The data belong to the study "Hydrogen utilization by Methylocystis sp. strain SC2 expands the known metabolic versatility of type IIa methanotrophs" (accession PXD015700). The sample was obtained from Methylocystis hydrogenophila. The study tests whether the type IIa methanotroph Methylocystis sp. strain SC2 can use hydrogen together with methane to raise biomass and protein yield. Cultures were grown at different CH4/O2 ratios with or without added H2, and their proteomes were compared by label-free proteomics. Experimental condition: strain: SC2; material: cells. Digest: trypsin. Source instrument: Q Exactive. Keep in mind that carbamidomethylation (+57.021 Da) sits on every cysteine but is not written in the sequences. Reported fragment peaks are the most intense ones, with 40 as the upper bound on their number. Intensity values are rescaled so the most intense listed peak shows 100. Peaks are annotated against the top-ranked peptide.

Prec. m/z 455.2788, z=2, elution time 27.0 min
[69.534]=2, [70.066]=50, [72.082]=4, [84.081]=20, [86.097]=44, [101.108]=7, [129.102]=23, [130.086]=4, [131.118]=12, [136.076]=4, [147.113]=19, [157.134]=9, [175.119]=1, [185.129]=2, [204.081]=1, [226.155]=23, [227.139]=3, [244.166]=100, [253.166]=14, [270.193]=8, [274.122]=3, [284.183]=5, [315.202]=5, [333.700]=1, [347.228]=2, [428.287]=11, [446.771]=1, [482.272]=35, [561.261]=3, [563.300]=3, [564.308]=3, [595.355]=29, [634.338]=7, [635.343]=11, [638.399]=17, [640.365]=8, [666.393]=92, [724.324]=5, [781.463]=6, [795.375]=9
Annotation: y1 +K at 147.113, y2 +P at 244.166, y3 +A at 315.202, y4 +L at 428.287, y6 +PD at 640.365, b2 +LR at 270.193, b4 +PD at 482.272, b5 +L at 595.355, b6 +A at 666.393, b6^2 at 333.700, y1-18 at 129.102, y1-17 at 130.086, y2-18 at 226.155, y2-17 at 227.139, b2-17 at 253.166, a6 at 638.399, p-17^2 at 446.771, int(LA-28) at 157.134, int(LA) at 185.129, P immonium at 70.066, K-17 immonium at 84.081, L/I immonium at 86.097, K immonium at 101.108
Sequences that fit:
1. LRPDLAPK, probable
Chemical formula: C41H72N12O11
Intensity explained: 87%
Cleavages seen: 5 of 7
Residues the ladder does not order: L1-R2, P3-D4